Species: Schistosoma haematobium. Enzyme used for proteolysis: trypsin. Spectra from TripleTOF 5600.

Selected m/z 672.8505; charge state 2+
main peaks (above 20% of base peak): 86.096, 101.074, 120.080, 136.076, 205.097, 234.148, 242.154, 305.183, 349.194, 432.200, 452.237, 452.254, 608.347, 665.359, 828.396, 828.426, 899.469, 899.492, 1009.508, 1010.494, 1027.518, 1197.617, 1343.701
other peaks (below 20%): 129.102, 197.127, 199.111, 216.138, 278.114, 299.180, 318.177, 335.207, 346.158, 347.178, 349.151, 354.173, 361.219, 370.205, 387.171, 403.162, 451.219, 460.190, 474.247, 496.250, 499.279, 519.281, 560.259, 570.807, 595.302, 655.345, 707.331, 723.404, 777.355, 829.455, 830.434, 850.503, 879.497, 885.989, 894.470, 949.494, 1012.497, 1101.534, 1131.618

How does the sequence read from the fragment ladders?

The uncharged mass of the precursor at m/z 672.8505 (2+) is 1343.686 Da.

From a start of water plus a proton (19.018), the y ions read from the C-terminal end:
y2 234.148: +215.130 = perhaps K + S (order unknown)
y3 305.183: +71.035 = A
y4 452.254: +147.071 = F
y(n) 608.347: +156.093 = perhaps R, or G + V (order unknown)
y(n) 665.359: +57.012 = G
y(n) 828.426: +163.067 = Y
y(n) 899.469: +71.043 = A
y(n) 1027.518: +128.049 = Q
y(n) 1197.617: +170.099 = perhaps A + V, or G + L/I (order unknown)
Whole peptide (MH+) minus the last y ion: 147.08 = F

Stepping through the b ions from the N-terminus, beginning from a proton (1.007):
b2 205.097: +204.090 = perhaps F + G (order unknown)
b3 318.177: +113.080 = L/I

b 205.097 plus y 1197.617 differs from the neutral mass plus two protons by 57.01 = G

Putting the steps together: FGLQAYG[156.093 Da]FA[215.130 Da]. This is not a full sequence. Each L may be isoleucine.

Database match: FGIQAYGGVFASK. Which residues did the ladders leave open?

156.093: GV, 156.090 by calculation
215.130: SK, 215.127 by calculation
Calculated mass 1343.687 Da; observed 1343.686 Da.

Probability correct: 0.99
Peak identities:
86.096 Imm-L/I
120.080 Imm-F
129.102 y1-H2O+
136.076 Imm-Y
205.097 b2+
216.138 y2-H2O+
234.148 y2+
278.114 YGG internal
305.183 y3+
318.177 b3+
349.151 AYGG internal
452.254 y4+
570.807 y11++
608.347 y6+
665.359 y7+
777.355 b8-NH3+
828.426 y8+
899.469 y9+
1009.508 y10-H2O+
1010.494 y10-NH3+
1027.518 y10+
1197.617 y12+